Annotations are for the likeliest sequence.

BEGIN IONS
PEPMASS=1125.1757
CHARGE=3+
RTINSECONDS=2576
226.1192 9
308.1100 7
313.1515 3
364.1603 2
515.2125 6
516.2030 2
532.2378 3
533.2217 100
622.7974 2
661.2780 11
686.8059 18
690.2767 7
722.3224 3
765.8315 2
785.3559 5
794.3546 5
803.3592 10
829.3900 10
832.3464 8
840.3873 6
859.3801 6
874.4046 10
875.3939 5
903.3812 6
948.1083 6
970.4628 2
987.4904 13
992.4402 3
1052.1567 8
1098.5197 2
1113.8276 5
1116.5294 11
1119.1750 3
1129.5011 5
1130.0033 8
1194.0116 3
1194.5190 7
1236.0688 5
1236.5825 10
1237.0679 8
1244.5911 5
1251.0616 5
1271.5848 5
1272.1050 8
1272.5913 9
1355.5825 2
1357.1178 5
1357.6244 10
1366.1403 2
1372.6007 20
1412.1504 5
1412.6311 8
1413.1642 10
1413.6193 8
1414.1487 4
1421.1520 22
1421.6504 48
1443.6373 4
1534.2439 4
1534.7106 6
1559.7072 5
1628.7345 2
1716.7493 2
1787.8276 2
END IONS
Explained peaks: 308.1100 (y3+) | 533.2217 (y5+) | 661.2780 (y6+) | 832.3464 (y8+) | 903.3812 (y9+) | 1372.6007 (y13+) | 686.8059 (y13++) | 1443.6373 (y14+) | 722.3224 (y14++) | 765.8315 (y15++) | 794.3546 (y16++) | 1716.7493 (y17+) | 1129.5011 (y23++) | 1194.0116 (y24++) | 690.2767 (b7+) | 803.3592 (b8+) | 874.4046 (b9+) | 987.4904 (b10+) | 1116.5294 (b11+) | 1244.5911 (b13+) | 1236.0688 (b25++) | 1271.5848 (b26++) | 1357.1178 (b28++) | 1421.1520 (b29++) | 515.2125 (y5-H2O+) | 516.2030 (y5-NH3+) | 1355.5825 (y13-NH3+) | 992.4402 (y20-NH3++) | 785.3559 (b8-H2O+) | 1098.5197 (b11-H2O+) | 1412.6311 (b15-H2O+) | 1412.1504 (b29-H2O++) | 1119.1750 (precursor-H2O+++) | 226.1192 (internal QP) | 313.1515 (internal PQS) | 1130.0033 (y23++ 13C) | 1194.5190 (y24++ 13C) | 1357.6244 (b28++ 13C) | 1421.6504 (b29++ 13C)
Ranking:
1) LAGDM(+15.99)GELALEGAEGQVEGSAPDKEAGNQPQSSD (good, 90%)
Modified residues: oxidation on M5 | Calculated monoisotopic mass: 3372.4900 Da | Backbone bonds with an ion: 16 of 33 | Taxon: Homo sapiens | Stretches of unproven order: L1-E7, G12-A13, E14-V17, P22-E25, G27-N28, P30-Q31, S32-D34

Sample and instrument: Material from Homo sapiens was analysed. Precursor fragmentation: HCD.